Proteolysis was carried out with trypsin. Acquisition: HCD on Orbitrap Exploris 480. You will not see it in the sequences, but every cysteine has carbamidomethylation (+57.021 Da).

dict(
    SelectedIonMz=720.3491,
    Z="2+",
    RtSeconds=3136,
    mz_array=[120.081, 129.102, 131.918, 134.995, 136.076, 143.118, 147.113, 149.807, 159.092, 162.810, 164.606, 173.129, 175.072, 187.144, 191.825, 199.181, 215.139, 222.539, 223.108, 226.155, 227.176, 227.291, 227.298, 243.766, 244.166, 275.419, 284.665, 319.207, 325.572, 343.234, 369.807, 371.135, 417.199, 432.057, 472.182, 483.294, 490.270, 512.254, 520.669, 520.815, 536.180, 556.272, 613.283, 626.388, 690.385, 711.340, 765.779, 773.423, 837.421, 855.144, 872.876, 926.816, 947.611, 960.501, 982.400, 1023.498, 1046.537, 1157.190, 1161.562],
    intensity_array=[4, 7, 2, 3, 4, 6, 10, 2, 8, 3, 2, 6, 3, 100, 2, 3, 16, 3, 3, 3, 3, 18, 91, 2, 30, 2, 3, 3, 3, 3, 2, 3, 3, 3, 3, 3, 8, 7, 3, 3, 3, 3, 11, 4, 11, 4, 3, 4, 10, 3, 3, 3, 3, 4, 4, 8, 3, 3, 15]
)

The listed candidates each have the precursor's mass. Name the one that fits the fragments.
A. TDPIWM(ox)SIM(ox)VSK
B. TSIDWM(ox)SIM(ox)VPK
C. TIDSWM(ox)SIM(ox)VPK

Candidate C. Count of matched b and y ions: 1 for A, 9 for B and 11 for C.

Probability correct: 99%
Matched peaks:
  147.113 y1
  244.166 y2
  343.234 y3
  490.270 y4
  690.385 y6
  837.421 y7
  1023.498 y8
  512.254 y8^2+
  613.283 y10^2+
  215.139 b2
  417.199 b4
  129.102 y1-H2O
  226.155 y2-H2O
  626.388 y6-CH4SO
  773.423 y7-CH4SO
  1046.537 y9-CH4SO
  1161.562 y10-CH4SO
  187.144 a2
  711.340 p-H2O^2+
  536.180 int DSWM(ox)
  159.092 imm W